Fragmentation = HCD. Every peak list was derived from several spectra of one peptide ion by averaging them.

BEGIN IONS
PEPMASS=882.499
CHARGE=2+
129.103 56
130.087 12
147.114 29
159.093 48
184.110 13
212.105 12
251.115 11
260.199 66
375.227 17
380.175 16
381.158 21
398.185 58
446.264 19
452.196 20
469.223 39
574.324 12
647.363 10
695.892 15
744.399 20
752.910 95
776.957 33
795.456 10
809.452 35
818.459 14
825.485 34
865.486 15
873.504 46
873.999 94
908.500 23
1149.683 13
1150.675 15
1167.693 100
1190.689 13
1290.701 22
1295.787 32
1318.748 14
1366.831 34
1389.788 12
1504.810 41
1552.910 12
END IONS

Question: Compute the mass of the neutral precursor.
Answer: 1762.983 Da, which is the difference m/z − 1.00728 multiplied by 2.

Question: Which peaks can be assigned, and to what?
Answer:
147.114,y(1)
260.199,y(2)
375.227,y(3)
446.264,y(4)
574.324,y(5)
1167.693,y(10)
1295.787,y(11)
1366.831,y(12)
1552.910,y(13)
776.957,y(13)^2
825.485,y(14)^2
212.105,b(2)
398.185,b(3)
469.223,b(4)
1190.689,b(10)
1318.748,b(11)
1389.788,b(12)
1504.810,b(13)
752.910,b(13)^2
809.452,b(14)^2
129.103,y(1)-H2O
130.087,y(1)-NH3
1149.683,y(10)-H2O
1150.675,y(10)-NH3
380.175,b(3)-H2O
381.158,b(3)-NH3
452.196,b(4)-NH3
744.399,b(13)-NH3^2
184.110,a(2)
873.504,precursor-H2O^2
873.999,precursor-NH3^2
159.093,immonium W

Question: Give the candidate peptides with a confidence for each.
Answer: NPWAKPLRQVQADLK
ID confidence: confident, 99%
Alternative assignments: none found

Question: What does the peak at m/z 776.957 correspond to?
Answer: m/z 776.957 is due to y(13)^2, that is, the last 13 residues (WAKPLRQVQADLK), charge 2+.

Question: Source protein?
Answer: Cell division protein DamX (damX, P11557), residues 414 to 428.

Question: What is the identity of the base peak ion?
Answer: The peak at m/z 1167.693 comes from y(10), that is, the last 10 residues (PLRQVQADLK), charge 1+.